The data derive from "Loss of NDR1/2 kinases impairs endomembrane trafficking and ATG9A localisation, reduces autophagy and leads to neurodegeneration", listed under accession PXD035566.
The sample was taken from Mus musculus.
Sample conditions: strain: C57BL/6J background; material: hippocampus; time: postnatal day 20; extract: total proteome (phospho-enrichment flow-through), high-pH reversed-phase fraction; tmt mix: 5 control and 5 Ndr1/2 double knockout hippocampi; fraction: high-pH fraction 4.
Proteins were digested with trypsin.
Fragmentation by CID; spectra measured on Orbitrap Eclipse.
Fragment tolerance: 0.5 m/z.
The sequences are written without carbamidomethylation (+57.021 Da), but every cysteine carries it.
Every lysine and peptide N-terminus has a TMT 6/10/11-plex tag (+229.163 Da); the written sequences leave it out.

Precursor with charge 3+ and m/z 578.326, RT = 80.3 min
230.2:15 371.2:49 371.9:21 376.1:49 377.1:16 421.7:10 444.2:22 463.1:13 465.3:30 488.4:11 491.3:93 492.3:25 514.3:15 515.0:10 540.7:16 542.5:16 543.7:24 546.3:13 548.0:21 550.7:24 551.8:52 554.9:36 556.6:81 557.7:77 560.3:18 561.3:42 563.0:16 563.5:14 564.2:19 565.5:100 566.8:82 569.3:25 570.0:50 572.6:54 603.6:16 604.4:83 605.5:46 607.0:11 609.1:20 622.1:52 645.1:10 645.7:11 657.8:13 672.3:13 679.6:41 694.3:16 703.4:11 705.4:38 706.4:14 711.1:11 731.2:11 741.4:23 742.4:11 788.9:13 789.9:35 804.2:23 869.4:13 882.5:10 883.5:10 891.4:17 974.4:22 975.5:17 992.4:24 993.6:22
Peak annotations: y4++ 371.2; y1 376.1; y1 iso1 377.1; y5++ 421.7; b2 444.2; y6++ 465.3; y2 491.3; y2 iso1 492.3; y7++ 515.0; b8++ 565.5; precursor-H2O+++ 572.6; y3 604.4; b9++ 622.1; b10++ 679.6; b4 705.4; b4 iso1 706.4; y4 741.4; y4 iso1 742.4; b5 804.2; b6 891.4; b7 992.4
What it could be:
1) VDNFVSTHLDK	99%
Matched intensity: 43%; Bond coverage: 8 of 10; Protein's organism: Mus musculus; Neutral mass: 1731.956 Da; Residues the ladder does not order: V1-D2, N3-F4